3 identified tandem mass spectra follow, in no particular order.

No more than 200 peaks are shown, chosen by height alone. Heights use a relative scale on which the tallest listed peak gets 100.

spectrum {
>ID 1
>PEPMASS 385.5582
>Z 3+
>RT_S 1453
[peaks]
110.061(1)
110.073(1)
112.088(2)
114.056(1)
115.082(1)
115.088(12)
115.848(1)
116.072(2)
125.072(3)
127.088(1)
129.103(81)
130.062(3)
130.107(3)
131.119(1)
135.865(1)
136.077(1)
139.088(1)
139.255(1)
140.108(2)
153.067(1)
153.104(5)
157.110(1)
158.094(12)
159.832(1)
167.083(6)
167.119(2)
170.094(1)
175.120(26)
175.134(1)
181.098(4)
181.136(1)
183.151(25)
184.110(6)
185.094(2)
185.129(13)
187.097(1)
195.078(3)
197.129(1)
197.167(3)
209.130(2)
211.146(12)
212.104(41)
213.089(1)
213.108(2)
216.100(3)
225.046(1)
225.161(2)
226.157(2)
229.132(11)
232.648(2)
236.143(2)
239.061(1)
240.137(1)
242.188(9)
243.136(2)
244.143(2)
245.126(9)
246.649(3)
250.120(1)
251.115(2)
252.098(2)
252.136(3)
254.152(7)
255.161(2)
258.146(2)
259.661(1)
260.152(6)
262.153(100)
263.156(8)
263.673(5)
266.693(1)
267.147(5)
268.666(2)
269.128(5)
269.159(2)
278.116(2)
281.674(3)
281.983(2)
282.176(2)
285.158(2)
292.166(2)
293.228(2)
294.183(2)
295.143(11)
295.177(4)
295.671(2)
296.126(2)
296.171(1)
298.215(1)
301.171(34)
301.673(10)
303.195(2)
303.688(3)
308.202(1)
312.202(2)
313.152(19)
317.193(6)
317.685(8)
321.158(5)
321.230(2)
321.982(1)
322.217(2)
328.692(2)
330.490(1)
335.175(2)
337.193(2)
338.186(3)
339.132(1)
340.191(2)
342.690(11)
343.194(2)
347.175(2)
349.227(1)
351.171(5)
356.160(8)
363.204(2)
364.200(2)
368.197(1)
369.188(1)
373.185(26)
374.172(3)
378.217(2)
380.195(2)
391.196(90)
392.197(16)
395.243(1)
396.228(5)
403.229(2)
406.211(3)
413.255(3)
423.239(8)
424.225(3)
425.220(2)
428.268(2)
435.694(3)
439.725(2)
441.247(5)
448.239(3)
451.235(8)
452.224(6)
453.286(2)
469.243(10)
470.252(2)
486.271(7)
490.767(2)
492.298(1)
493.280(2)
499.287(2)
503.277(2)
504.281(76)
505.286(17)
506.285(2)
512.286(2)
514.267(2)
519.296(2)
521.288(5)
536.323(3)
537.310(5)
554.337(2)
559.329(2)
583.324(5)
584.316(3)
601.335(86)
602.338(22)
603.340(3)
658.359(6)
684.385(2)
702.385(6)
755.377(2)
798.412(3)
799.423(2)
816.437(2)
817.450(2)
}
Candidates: {"LKPNTPLESR": 0.99}
Molecular formula: C50H87N15O16
Bond coverage: 8 of 9
Fragment matches:
- R-NH3 immonium, 112.088
- y1-H2O, 157.110
- y1-NH3, 158.094
- y1, 175.120
- int(PL-CO), 183.151
- int(PN-CO), 184.110
- y3-H2O²⁺, 187.097
- int(PL), 211.146
- int(PN), 212.104
- int(PN) isotope, 213.108
- int(NT), 216.100
- b2-NH3, 225.161
- int(KP), 226.157
- b2, 242.188
- int(LE), 243.136
- y2-H2O, 244.143
- y2-NH3, 245.126
- y2, 262.153
- y2 isotope, 263.156
- b5-H2O²⁺, 268.666
- b5-NH3²⁺, 269.159
- y5-H2O²⁺, 292.166
- int(PNT-H2O), 295.143
- y5²⁺, 301.171
- y5²⁺ isotope, 301.673
- int(PNT), 313.152
- b6-H2O²⁺, 317.193
- b6-NH3²⁺, 317.685
- b3-H2O, 321.230
- b3-NH3, 322.217
- int(PLE), 340.191
- y6-H2O²⁺, 342.690
- y6-H2O²⁺ isotope, 343.194
- y3-H2O, 373.185
- y3-NH3, 374.172
- y3, 391.196
- y3 isotope, 392.197
- int(KPNT), 441.247
- y8-H2O²⁺, 448.239
- b4, 453.286
- y4-H2O, 486.271
- y4, 504.281
- y4 isotope, 505.286
- y4 2nd isotope, 506.285
- y9-H2O²⁺, 512.286
- y9²⁺, 521.288
- b5-H2O, 536.323
- b5-NH3, 537.310
- b5, 554.337
- y5-H2O, 583.324
- y5, 601.335
- y5 isotope, 602.338
- y5 2nd isotope, 603.340
- y6, 702.385
- y7-H2O, 798.412

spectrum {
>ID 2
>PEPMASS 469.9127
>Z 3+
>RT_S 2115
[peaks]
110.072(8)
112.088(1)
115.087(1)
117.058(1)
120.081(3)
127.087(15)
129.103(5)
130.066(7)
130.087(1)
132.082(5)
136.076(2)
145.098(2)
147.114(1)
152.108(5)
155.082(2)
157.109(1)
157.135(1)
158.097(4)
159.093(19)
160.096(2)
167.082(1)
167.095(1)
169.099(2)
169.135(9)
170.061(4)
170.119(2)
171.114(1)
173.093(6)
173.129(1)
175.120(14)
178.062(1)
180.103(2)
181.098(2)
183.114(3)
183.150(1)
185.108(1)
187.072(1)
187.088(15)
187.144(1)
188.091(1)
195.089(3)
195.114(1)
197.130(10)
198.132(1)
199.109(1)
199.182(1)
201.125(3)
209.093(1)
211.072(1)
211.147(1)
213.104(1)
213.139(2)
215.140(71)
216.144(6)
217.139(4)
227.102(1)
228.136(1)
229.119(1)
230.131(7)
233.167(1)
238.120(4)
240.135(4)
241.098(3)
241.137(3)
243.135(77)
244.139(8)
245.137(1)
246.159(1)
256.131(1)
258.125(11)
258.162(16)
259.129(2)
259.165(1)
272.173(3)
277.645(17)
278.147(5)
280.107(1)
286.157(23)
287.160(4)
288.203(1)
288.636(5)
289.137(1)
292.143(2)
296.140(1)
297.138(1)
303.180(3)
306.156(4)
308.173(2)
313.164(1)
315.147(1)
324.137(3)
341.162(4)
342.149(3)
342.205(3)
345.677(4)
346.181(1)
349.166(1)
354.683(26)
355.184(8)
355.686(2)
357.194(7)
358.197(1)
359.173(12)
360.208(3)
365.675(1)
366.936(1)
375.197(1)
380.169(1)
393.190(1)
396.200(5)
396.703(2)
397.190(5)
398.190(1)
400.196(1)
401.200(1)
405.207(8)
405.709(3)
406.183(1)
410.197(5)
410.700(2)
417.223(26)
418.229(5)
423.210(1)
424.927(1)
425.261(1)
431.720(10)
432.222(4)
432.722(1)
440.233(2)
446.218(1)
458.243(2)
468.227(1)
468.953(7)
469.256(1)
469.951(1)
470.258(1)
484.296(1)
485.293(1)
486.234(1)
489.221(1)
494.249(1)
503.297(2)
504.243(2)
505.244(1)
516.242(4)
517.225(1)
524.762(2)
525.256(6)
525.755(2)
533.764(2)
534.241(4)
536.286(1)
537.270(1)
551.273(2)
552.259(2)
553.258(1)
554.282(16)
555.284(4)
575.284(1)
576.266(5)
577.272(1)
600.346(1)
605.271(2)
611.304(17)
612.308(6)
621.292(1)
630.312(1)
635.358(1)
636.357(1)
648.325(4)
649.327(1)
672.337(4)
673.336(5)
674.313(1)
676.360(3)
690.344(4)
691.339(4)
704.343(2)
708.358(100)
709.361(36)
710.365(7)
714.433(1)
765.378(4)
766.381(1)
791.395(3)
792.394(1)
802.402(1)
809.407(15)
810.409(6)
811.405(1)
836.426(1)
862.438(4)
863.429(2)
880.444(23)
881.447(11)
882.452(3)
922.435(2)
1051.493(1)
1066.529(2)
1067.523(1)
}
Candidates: {"LEVWATPGHGGQR": 0.99}
Molecular formula: C62H94N20O18
Bond coverage: 11 of 12
Fragment matches:
- H immonium, 110.072
- R-NH3 immonium, 112.088
- int(PG-CO), 127.087
- int(AT-CO), 145.098
- int(PG), 155.082
- y1-H2O, 157.109
- W immonium, 159.093
- W immonium isotope, 160.096
- int(GH-CO), 167.095
- int(TP-CO), 171.114
- int(AT), 173.093
- y1, 175.120
- int(TP-H2O), 181.098
- int(GH), 195.089
- int(TP), 199.109
- int(EV-CO), 201.125
- a2, 215.140
- a2 isotope, 216.144
- int(EV), 229.119
- int(WA-CO), 230.131
- int(TPG-H2O), 238.120
- b2, 243.135
- b2 isotope, 244.139
- int(TPG), 256.131
- int(WA), 258.125
- int(VW-CO), 258.162
- int(WA) isotope, 259.129
- int(VW-CO) isotope, 259.165
- y5²⁺, 277.645
- y5²⁺ isotope, 278.147
- int(VW), 286.157
- int(VW) isotope, 287.160
- int(PGH), 292.143
- y2, 303.180
- y6²⁺, 306.156
- int(WAT-H2O), 341.162
- b3, 342.205
- int(PGHG), 349.166
- y7²⁺, 354.683
- y7²⁺ isotope, 355.184
- y7²⁺ 2nd isotope, 355.686
- int(VWA), 357.194
- int(VWA) isotope, 358.197
- int(WAT), 359.173
- int(HGGQ), 380.169
- int(TPGH), 393.190
- y8-H2O²⁺, 396.200
- y8-H2O²⁺ isotope, 396.703
- y4-NH3, 400.196
- y4-NH3 isotope, 401.200
- y8²⁺, 405.207
- y8²⁺ isotope, 405.709
- int(PGHGG), 406.183
- y4, 417.223
- y4 isotope, 418.229
- y9-H2O²⁺, 431.720
- y9-H2O²⁺ isotope, 432.222
- y9-H2O²⁺ 2nd isotope, 432.722
- int(VWAT), 458.243
- int(EVWA), 486.234
- b10²⁺, 524.762
- y10-NH3²⁺, 525.256
- y10-NH3²⁺ isotope, 525.755
- y10²⁺, 533.764
- y5, 554.282
- y5 isotope, 555.284
- y6, 611.304
- y6 isotope, 612.308
- y7, 708.358
- y7 isotope, 709.361
- y7 2nd isotope, 710.365
- y8-H2O, 791.395
- y8-H2O isotope, 792.394
- y8, 809.407
- y8 isotope, 810.409
- y8 2nd isotope, 811.405
- y9-H2O, 862.438
- y9, 880.444
- y9 isotope, 881.447
- y9 2nd isotope, 882.452
- y10, 1066.529
- y10 isotope, 1067.523

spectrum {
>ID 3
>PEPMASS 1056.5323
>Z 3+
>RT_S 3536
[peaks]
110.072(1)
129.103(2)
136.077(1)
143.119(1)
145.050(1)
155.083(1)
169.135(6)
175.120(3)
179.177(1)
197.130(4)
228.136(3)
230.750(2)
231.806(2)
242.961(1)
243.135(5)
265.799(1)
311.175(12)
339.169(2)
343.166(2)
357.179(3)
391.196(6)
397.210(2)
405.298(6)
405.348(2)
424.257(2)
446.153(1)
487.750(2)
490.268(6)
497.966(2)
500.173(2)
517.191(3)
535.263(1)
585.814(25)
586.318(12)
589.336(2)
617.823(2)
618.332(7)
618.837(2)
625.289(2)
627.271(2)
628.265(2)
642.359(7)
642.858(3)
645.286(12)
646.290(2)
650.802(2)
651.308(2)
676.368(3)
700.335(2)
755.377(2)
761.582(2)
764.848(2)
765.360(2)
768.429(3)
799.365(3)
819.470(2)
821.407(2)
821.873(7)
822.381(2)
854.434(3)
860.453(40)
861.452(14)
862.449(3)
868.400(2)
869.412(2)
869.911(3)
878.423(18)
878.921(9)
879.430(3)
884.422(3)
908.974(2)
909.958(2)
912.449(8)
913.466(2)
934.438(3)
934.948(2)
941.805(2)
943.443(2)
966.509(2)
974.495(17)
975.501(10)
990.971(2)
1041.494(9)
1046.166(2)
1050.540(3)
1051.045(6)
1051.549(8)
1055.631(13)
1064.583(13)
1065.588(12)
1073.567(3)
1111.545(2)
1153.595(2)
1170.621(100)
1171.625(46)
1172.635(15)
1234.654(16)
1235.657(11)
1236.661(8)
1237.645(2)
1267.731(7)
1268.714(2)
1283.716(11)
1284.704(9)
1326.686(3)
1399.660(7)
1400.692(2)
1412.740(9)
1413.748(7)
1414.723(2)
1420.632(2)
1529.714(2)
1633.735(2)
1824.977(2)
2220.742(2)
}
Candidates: {"KASDNEPGIEMQVENLELPVNPSSVVSER": 0.99}
Molecular formula: C133H219N37O50S
Bond coverage: 20 of 28
Fragment matches:
- int(PG), 155.083
- int(PV-CO), 169.135
- y1, 175.120
- int(PV), 197.130
- int(QV), 228.136
- int(IE), 243.135
- int(PVN), 311.175
- int(QVE-H2O), 339.169
- int(VEN), 343.166
- int(QVE), 357.179
- y3, 391.196
- int(EPGI), 397.210
- int(LPVN), 424.257
- int(SDNE), 446.153
- y9²⁺, 487.750
- y4, 490.268
- y11²⁺, 585.814
- y11²⁺ isotope, 586.318
- y5, 589.336
- b6-H2O, 627.271
- b6-NH3, 628.265
- y12²⁺, 642.359
- y12²⁺ isotope, 642.858
- b6, 645.286
- b6 isotope, 646.290
- b12²⁺, 650.802
- b12²⁺ isotope, 651.308
- y6, 676.368
- b13²⁺, 700.335
- b14²⁺, 764.848
- b8, 799.365
- b15²⁺, 821.873
- b15²⁺ isotope, 822.381
- y8, 860.453
- y8 isotope, 861.452
- y8 2nd isotope, 862.449
- b16-H2O²⁺, 869.412
- b16-NH3²⁺, 869.911
- b16²⁺, 878.423
- b16²⁺ isotope, 878.921
- b16²⁺ 2nd isotope, 879.430
- b9, 912.449
- b17-NH3²⁺, 934.438
- y9, 974.495
- y9 isotope, 975.501
- b18-NH3²⁺, 990.971
- b10, 1041.494
- parent-H2O³⁺, 1050.540
- y10, 1073.567
- y11-NH3, 1153.595
- y11, 1170.621
- y11 isotope, 1171.625
- y11 2nd isotope, 1172.635
- y12, 1283.716
- y24²⁺, 1326.686
- b13, 1399.660
- y13, 1412.740
- y13 isotope, 1413.748

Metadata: The biological source of the sample is Homo sapiens. Fragmentation by HCD.